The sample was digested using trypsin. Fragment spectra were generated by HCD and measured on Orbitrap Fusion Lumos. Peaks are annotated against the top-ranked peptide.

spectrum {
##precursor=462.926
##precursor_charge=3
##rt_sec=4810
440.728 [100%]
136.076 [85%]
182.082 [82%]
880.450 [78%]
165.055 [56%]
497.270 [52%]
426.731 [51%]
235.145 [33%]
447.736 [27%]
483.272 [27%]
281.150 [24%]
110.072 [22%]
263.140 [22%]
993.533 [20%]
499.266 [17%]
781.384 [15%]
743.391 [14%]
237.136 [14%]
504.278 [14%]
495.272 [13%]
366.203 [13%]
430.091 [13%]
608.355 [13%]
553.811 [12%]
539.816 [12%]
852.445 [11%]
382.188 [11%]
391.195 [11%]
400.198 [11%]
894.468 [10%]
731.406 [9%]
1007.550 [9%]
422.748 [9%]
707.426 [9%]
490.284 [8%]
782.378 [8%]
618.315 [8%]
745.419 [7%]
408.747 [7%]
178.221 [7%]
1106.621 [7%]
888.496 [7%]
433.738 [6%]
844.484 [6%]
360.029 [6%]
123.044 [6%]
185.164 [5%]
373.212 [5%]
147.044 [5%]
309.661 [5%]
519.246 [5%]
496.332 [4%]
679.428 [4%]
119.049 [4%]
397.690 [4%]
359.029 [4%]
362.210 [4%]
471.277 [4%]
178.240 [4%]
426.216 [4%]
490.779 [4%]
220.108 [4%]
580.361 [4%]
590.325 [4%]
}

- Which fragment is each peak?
  110.07 is Imm-H, 136.08 is Imm-Y, 182.08 is y1, 235.15 is a2, 237.14 is internal-VH, 263.14 is b2, 281.15 is y2, 362.21 is b3, 382.19 is internal-HPF, 400.20 is internal-YVH, 440.73 is b7^2, 495.27 is internal-PFHL, 497.27 is b8^2, 499.27 is b4, 519.25 is internal-HPFH, 553.81 is b9^2, 608.36 is internal-PFHLL, 707.43 is internal-PFHLLV, 743.39 is b6, 880.45 is b7, 888.50 is y7, 993.53 is b8, 1106.62 is b9

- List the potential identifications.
  #1 VYVHPFHLLVY	99%

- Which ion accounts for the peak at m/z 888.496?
  m/z 888.496 corresponds to y7, i.e. the last 7 residues (PFHLLVY), charge 1+.

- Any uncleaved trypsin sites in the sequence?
  It has none.